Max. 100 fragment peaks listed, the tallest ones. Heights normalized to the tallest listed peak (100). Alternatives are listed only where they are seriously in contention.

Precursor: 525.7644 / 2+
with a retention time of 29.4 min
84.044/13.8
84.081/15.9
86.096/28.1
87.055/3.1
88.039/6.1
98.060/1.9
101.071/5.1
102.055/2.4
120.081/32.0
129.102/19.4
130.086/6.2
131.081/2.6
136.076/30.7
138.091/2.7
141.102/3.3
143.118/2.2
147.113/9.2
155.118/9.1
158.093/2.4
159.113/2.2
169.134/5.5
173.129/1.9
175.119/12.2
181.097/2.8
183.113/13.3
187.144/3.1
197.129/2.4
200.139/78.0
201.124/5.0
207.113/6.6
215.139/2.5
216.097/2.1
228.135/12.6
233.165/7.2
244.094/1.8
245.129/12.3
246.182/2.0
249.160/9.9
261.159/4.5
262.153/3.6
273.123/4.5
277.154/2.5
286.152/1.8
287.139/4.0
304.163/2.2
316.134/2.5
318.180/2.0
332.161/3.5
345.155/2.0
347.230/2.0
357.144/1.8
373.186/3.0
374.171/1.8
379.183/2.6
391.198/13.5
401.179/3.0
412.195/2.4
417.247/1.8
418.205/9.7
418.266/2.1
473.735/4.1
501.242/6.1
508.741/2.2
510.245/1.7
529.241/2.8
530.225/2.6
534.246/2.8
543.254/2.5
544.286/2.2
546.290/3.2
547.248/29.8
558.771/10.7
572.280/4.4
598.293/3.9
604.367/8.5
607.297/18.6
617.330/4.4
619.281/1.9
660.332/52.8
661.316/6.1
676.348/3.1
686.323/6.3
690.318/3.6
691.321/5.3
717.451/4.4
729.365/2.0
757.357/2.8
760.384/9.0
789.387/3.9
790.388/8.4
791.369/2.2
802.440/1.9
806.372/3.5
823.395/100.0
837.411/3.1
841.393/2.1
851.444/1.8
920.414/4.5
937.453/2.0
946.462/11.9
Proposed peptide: NLYIENER [0.99]
Calculated mass: 1049.5142 Da; Precursor error: +0.1 ppm; Matched intensity: 53%; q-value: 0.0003; Protein's organism: Pisum sativum; Stretches of unproven order: N1-L2
Peak identities:
823.395,y6
200.139,a2
660.332,y5
136.076,Y immonium
547.248,y4
86.096,L/I immonium
84.044,E-H2O immonium
391.198,b3
228.135,b2
175.119,y1
249.160,LY-CO internal
418.205,y3
287.139,y2-NH3
806.372,y6-NH3
87.055,a1
373.186,b3-H2O
401.179,y3-NH3
529.241,y4-H2O
530.225,y4-NH3
277.154,LY internal
102.055,E immonium
158.093,y1-NH3
304.163,y2
216.097,EN-CO internal
729.365,b6-H2O
374.171,b3-NH3
244.094,EN internal
286.152,y2-H2O

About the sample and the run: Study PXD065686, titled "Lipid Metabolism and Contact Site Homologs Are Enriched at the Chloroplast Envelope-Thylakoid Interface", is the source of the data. Material from Lathyrus oleraceus was analysed. Recorded for this sample: material: chloroplast membrane fraction; extract: sucrose gradient membrane fraction, in-gel tryptic digest. Enzyme used for proteolysis: trypsin. Instrument | Orbitrap Eclipse.